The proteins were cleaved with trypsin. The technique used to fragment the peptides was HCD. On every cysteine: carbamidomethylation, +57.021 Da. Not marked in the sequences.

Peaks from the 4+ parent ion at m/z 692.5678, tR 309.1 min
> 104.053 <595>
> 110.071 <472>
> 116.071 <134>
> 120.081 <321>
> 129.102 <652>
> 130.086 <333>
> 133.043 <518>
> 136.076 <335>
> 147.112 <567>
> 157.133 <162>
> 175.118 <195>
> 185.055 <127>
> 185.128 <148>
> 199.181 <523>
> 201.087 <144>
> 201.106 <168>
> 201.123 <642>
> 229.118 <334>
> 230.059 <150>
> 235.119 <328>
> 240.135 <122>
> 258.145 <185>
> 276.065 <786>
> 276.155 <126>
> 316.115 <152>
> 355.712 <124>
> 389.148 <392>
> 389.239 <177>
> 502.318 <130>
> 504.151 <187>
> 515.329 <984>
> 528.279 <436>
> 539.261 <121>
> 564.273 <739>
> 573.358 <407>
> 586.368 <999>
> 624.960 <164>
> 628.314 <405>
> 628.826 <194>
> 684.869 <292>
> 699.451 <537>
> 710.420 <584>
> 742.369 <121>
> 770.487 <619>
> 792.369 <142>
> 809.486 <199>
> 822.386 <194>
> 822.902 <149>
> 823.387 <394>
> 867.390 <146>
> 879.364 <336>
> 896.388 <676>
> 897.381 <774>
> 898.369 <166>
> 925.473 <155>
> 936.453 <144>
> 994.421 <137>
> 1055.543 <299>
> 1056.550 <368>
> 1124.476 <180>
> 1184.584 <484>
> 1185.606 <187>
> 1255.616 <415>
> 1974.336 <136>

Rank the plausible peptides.
NSMPHTLDPMCDIAEDMVHAILEK
How sure: very strong

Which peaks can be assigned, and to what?
104.053 -> Imm-M, 110.071 -> Imm-H, 129.102 -> y1-H2O+, 130.086 -> y1-NH3+, 133.043 -> Imm-C(cam), 147.112 -> y1+, 185.055 -> b2-NH3+, 258.145 -> y2-H2O+, 276.155 -> y2+, 316.115 -> int(AED), 355.712 -> y6++, 389.148 -> int(CDI), 389.239 -> y3+, 502.318 -> y4+, 528.279 -> y9++, 564.273 -> int(PHTLD), 573.358 -> y5+, 628.314 -> y11++, 684.869 -> y12++, 710.420 -> y6+, 742.369 -> y13++, 809.486 -> y7+, 822.386 -> y14++, 879.364 -> b8-NH3+, 896.388 -> b8+, 936.453 -> y16++, 1055.543 -> y9+, 1056.550 -> y9+ isotope, 1124.476 -> b10+, 1184.584 -> y10+, 1255.616 -> y11+